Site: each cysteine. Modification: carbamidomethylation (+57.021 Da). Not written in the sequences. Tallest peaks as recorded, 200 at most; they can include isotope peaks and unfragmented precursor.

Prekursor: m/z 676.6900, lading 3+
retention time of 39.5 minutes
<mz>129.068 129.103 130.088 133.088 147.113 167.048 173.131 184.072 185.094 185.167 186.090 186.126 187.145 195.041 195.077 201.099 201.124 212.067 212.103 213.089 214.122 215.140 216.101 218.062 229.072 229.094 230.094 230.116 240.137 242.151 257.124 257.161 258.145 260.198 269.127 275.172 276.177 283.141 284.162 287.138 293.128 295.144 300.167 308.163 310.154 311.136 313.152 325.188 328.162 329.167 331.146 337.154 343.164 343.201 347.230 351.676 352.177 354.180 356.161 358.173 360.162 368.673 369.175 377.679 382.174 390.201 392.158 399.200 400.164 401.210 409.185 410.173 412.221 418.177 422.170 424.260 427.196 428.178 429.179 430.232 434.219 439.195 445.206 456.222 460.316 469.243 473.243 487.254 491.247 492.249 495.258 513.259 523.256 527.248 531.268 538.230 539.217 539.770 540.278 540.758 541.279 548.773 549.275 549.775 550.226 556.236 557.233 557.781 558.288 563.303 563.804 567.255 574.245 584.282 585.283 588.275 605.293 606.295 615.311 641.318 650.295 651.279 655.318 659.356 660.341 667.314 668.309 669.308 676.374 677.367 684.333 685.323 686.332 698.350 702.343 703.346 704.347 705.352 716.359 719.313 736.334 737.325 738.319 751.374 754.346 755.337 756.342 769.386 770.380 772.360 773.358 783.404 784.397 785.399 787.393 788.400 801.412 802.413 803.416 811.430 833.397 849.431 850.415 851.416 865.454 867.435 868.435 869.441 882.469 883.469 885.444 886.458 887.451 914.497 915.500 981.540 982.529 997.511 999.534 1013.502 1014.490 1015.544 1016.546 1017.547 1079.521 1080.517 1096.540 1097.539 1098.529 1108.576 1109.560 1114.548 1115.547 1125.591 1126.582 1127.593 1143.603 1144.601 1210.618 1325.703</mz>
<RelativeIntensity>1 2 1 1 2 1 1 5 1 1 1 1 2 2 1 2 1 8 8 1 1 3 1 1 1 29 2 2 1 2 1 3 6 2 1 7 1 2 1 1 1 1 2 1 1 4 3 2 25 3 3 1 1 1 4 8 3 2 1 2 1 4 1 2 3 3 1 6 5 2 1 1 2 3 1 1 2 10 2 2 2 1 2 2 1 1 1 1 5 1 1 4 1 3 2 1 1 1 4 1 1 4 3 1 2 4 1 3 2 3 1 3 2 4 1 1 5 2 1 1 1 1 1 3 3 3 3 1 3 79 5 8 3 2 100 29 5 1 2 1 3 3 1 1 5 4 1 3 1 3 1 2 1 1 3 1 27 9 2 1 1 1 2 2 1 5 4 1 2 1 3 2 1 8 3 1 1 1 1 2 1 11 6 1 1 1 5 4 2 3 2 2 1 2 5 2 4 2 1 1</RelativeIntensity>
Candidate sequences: {"NNVAGQTSIQTLVPNTDQK": "99%"}
Elemental formula: C84H142N26O32
Calculated monoisotopic mass: 2027.0283 Da
Share of listed intensity explained: 66%
Bonds covered: 17 of 18
Protein's organism: Homo sapiens
Order not shown by the fragments: none
Ions assigned:
* 147.113 = y1
* 275.172 = y2
* 390.201 = y3
* 491.247 = y4
* 605.293 = y5
* 702.343 = y6
* 351.676 = y6(2+)
* 801.412 = y7
* 401.210 = y7(2+)
* 914.497 = y8
* 1015.544 = y9
* 1143.603 = y10
* 229.094 = b2
* 328.162 = b3
* 399.200 = b4
* 456.222 = b5
* 584.282 = b6
* 685.323 = b7
* 772.360 = b8
* 885.444 = b9
* 1013.502 = b10
* 1114.548 = b11
* 129.103 = y1-H2O
* 130.088 = y1-NH3
* 257.161 = y2-H2O
* 258.145 = y2-NH3
* 684.333 = y6-H2O
* 343.164 = y6-NH3(2+)
* 783.404 = y7-H2O
* 1125.591 = y10-H2O
* 1126.582 = y10-NH3
* 563.303 = y10-H2O(2+)
* 1325.703 = y12-H2O
* 212.067 = b2-NH3
* 310.154 = b3-H2O
* 311.136 = b3-NH3
* 382.174 = b4-NH3
* 439.195 = b5-NH3
* 567.255 = b6-NH3
* 667.314 = b7-H2O
* 754.346 = b8-H2O
* 755.337 = b8-NH3
* 867.435 = b9-H2O
* 1096.540 = b11-H2O
* 1210.618 = b12-NH3
* 201.099 = a2
* 300.167 = a3
* 129.068 = int. AG
* 173.131 = int. SI-CO
* 187.145 = int. TL-CO
* 201.124 = int. SI
* 212.103 = int. PN
* 215.140 = int. TL
* 230.116 = int. QT
* 242.151 = int. IQ
* 257.124 = int. AGQ
* 269.127 = int. GQT-H2O
* 287.138 = int. GQT
* 313.152 = int. PNT
* 325.188 = int. IQT-H2O
* 343.201 = int. IQT
* 358.173 = int. AGQT
* 412.221 = int. VPNT
* 424.260 = int. LVPN
* 428.178 = int. PNTD
* 430.232 = int. QTSI
* 556.236 = int. PNTDQ
* 276.177 = y2 iso1
* 329.167 = b3 iso1
* 352.177 = y6(2+) iso1
* 429.179 = int. PNTD iso1
* 492.249 = y4 iso1
* 563.804 = y10-H2O(2+) iso1
* 585.283 = b6 iso1
* 606.295 = y5 iso1
* 686.332 = b7 iso1
* 703.346 = y6 iso1
* 704.347 = y6 iso2
* 705.352 = y6 iso3
* 756.342 = b8-NH3 iso1
* 773.358 = b8 iso1
* 802.413 = y7 iso1
* 803.416 = y7 iso2
* 868.435 = b9-H2O iso1
* 869.441 = b9-H2O iso2
* 915.500 = y8 iso1
* 1016.546 = y9 iso1
* 1017.547 = y9 iso2
* 1097.539 = b11-H2O iso1
* 1115.547 = b11 iso1
* 1127.593 = y10-NH3 iso1
* 1144.601 = y10 iso1

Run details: The sample originates from Homo sapiens. The peptides come from proteins digested with trypsin. Fragmented by HCD.